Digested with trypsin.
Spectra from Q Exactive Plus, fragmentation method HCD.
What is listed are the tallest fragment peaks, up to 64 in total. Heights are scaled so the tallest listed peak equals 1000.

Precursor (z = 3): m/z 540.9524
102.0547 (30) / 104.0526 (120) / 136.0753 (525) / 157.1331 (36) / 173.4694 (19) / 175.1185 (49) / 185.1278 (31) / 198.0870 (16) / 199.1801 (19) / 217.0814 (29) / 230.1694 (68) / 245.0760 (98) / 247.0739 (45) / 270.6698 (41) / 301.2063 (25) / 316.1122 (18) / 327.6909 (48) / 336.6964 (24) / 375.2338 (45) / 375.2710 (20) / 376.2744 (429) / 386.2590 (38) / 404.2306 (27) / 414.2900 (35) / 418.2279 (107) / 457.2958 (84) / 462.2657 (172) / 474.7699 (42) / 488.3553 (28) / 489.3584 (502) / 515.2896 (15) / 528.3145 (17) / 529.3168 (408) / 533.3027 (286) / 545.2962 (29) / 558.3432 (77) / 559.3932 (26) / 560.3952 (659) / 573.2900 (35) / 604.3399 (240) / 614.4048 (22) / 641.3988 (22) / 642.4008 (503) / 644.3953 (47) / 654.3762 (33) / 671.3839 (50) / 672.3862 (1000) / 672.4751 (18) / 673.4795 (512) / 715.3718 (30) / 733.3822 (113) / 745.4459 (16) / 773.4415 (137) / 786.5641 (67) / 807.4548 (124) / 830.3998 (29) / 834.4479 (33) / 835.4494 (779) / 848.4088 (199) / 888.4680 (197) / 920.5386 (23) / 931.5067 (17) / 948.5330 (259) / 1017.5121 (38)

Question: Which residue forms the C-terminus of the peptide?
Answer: Arginine, R.

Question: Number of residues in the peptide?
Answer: It has 13 residues.

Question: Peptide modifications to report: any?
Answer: Yes. On the peptide: a TMT 6/10/11-plex tag on the N-terminus.

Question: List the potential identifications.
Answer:
1) (+229.16)-AIDLMDEAASSLR | 0.99

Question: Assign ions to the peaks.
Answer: E immonium = 102.05; M immonium = 104.05; y1 = 175.12; whole tag = 230.17; b1 = 301.21; int DEA = 316.11; y3 = 375.23; b2 = 414.29; y4 = 462.27; y5-H2O = 515.29; b3 = 529.32; y5 = 533.30; y6 = 604.34; a4 = 614.40; b4 = 642.40; y7-H2O = 715.37; y7 = 733.38; a5 = 745.45; b5 = 773.44; y8-H2O = 830.40; y8 = 848.41; b6 = 888.47; b7 = 1017.51
Likely interfering peptide: (+229.16)-GVATNYLLALK(+229.16) (3+, m/z 541.01): y1 = 376.27; b2 = 386.26; b3 = 457.30; y2 = 489.36; b4 = 558.34; y3 = 560.40; b5 = 672.39; y4 = 673.48; y5 = 786.56; b6 = 835.45; b7 = 948.53